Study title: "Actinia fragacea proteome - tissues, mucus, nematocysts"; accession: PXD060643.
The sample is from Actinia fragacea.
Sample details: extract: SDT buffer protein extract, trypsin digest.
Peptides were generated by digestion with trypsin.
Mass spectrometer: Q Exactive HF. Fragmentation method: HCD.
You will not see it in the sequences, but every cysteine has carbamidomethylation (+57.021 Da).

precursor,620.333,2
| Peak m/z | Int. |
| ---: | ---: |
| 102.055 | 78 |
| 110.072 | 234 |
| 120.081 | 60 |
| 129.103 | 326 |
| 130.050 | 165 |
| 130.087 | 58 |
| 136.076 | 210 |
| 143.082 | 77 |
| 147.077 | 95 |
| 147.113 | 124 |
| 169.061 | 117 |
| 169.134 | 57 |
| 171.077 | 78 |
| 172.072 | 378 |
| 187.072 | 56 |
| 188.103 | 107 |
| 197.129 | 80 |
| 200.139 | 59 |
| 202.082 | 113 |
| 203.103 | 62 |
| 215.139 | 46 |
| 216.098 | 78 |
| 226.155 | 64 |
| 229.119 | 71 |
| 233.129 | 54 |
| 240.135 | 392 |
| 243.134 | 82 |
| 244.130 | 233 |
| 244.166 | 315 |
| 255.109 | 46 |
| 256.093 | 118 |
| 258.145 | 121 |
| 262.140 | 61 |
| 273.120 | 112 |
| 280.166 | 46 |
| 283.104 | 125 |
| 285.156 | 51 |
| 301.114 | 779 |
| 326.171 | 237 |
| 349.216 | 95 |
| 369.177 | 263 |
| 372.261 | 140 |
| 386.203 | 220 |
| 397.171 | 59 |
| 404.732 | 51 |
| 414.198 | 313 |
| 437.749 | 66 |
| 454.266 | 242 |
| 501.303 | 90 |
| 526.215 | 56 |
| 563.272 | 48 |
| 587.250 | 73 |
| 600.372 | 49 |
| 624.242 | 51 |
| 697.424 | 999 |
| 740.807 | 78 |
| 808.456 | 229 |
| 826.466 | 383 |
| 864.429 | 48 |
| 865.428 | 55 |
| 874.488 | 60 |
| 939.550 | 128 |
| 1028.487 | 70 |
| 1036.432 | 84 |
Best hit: [Acetyl]-SGNIEPVEKPK
Confidence: firm
Modified residues: acetylation on the N-terminus
Monoisotopic mass: 1238.6507 Da
Matched intensity: 72%
Bond coverage: 10 of 10
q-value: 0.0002
Order not fixed by the main ion series: none
Labelled peaks:
102.055,a1
129.103,y1-H2O
130.050,b1
130.087,y1-NH3
147.113,y1
169.061,b2-H2O
169.134,int(PV-CO)
172.072,int(GN)
187.072,b2
197.129,int(PV)
215.139,int(IE-CO)
226.155,y2-H2O
229.119,int(VE)
240.135,int(EK-H2O)
243.134,int(IE)
244.166,y2
258.145,int(EK)
273.120,a3
283.104,b3-H2O
285.156,int(GNI)
301.114,b3
326.171,int(EPV)
349.216,y6^2
372.261,y3
386.203,a4
397.171,b4-NH3
404.732,y7-H2O^2
414.198,b4
454.266,int(PVEK)
501.303,y4
526.215,b5-NH3
600.372,y5
697.424,y6
808.456,y7-H2O
826.466,y7
939.550,y8